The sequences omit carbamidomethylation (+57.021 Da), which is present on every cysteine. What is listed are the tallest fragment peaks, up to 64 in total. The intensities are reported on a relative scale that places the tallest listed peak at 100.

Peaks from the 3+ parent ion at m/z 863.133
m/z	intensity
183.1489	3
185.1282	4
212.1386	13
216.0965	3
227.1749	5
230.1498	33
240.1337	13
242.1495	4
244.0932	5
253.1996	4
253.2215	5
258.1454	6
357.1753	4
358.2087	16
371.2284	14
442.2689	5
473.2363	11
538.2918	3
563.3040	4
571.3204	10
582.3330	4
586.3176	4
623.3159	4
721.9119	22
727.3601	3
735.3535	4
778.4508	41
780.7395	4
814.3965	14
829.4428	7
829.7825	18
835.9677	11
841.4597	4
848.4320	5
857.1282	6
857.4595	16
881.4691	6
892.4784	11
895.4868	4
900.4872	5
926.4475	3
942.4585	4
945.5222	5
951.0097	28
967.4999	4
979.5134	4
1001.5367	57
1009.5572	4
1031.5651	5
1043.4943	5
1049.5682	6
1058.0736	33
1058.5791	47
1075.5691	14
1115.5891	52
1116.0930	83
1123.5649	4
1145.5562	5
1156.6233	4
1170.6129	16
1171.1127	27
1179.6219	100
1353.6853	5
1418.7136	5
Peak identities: y(20)++ (1179.6219), y(19)++ isotope (1116.0930), y(17)++ (1001.5367), y(19)++ (1115.5891), y(18)++ isotope (1058.5791), y(13)++ (778.4508), y(18)++ (1058.0736), b(2) (230.1498), y(16)++ (951.0097), y(20)-NH3++ (1171.1127), y(12)++ (721.9119), y(21)+++ isotope (829.7825), b(3) (358.2087), p-NH3+++ (857.4595), y(20)-H2O++ (1170.6129), b(2)-H2O (212.1386), y(14)++ (835.9677), b(4) (473.2363), y(21)+++ (829.4428), p-H2O+++ (857.1282), y(18)-NH3++ (1049.5682), internal IITN (442.2689), internal QD (244.0932), internal II (227.1749), b(10) (1145.5562), y(15)++ (900.4872), internal QDL (357.1753), b(5) (586.3176), internal TN (216.0965)
Peptide matches: {"TKQDLTTEDIPRMITEIITNVR": "90%"}
Bonds covered: 10 of 21
From protein: Vitellogenin (NEMVEDRAFT_v1g205229, A7S177)
Species: Nematostella vectensis
Order not shown by the fragments: P11-R22

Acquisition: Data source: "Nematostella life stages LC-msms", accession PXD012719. The biological material was derived from Nematostella vectensis. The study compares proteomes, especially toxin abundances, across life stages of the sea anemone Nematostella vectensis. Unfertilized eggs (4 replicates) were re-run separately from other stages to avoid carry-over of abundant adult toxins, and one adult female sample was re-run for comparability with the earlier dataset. Eggs dejellied with cysteine; lysis in 8 M urea/ammonium bicarbonate, DTT/iodoacetamide, trypsin digestion, C18 StageTip desalting; nanoUHPLC 180-min gradient on 50 cm PepMap C18, Q Exactive Plus, data-dependent top-15 HCD. Cleaved with trypsin. Frag. method: HCD.